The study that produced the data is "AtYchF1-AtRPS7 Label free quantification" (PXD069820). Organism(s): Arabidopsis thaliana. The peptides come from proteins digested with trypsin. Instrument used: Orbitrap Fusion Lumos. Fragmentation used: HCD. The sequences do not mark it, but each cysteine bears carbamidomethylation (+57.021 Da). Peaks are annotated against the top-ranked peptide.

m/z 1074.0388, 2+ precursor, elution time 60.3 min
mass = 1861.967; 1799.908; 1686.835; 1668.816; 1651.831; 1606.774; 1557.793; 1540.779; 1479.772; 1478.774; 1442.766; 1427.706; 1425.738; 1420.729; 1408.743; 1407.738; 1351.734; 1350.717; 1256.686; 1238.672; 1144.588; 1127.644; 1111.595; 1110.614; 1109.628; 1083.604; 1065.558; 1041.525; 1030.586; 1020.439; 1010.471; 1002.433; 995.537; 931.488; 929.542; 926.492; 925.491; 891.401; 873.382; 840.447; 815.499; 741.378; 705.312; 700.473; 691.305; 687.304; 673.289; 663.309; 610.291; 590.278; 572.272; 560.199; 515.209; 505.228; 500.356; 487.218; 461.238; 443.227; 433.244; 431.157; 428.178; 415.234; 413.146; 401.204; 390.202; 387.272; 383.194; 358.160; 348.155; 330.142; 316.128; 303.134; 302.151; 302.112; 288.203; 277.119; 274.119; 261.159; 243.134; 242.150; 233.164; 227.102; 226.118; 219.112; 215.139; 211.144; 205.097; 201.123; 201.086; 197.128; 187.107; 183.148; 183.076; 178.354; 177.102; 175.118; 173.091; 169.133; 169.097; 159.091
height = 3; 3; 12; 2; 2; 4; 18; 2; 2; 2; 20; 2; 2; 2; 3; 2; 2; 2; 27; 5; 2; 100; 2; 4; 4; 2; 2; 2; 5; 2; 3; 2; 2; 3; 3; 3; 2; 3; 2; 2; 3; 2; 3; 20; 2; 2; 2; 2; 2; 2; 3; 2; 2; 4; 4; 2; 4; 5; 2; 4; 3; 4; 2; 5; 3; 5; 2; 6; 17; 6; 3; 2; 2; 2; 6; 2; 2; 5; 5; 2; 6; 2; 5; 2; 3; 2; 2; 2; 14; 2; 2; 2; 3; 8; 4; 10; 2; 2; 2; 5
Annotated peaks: 175.118 [y1 +R], 288.203 [y2 +I], 387.272 [y3 +V], 500.356 [y4 +L], 700.473 [y6 +SL], 815.499 [y7 +D], 929.542 [y8 +N], 1030.586 [y9 +T], 1127.644 [y10 +P], 1256.686 [y11 +E], 1442.766 [y12 +W], 1557.793 [y13 +D], 1686.835 [y14 +E], 1799.908 [y15 +L], 201.086 [b2 +EA], 348.155 [b3 +F], 461.238 [b4 +L], 590.278 [b5 +E], 705.312 [b6 +D], 1020.439 [b8 +WE], 1109.628 [y10-18], 1110.614 [y10-17], 1238.672 [y11-18], 1425.738 [y12-17], 1540.779 [y13-17], 1668.816 [y14-18], 183.076 [b2-18], 330.142 [b3-18], 443.227 [b4-18], 572.272 [b5-18], 687.304 [b6-18], 873.382 [b7-18], 173.091 [a2], 433.244 [a4], 201.123 [SL internal], 215.139 [LE-28 internal], 219.112 [AF internal], 227.102 [EP internal], 233.164 [FL-28 internal], 243.134 [LE internal], 261.159 [FL internal], 274.119 [DW-28 internal], 302.112 [DW internal], 316.128 [WE internal], 358.160 [LED internal], 390.202 [FLE internal], 413.146 [EDW-18 internal], 428.178 [PTND internal], 431.157 [EDW internal], 505.228 [FLED internal], 515.209 [PTNDS internal], 560.199 [EDWE internal], 159.091 [imm. W]
Top hit: EAFLEDWEPTNDSLLVIR
Conf.: 0.99
Modifications: none
Calculated mass: 2146.0582 Da
Precursor error: +2.2 ppm
Share of listed intensity explained: 77%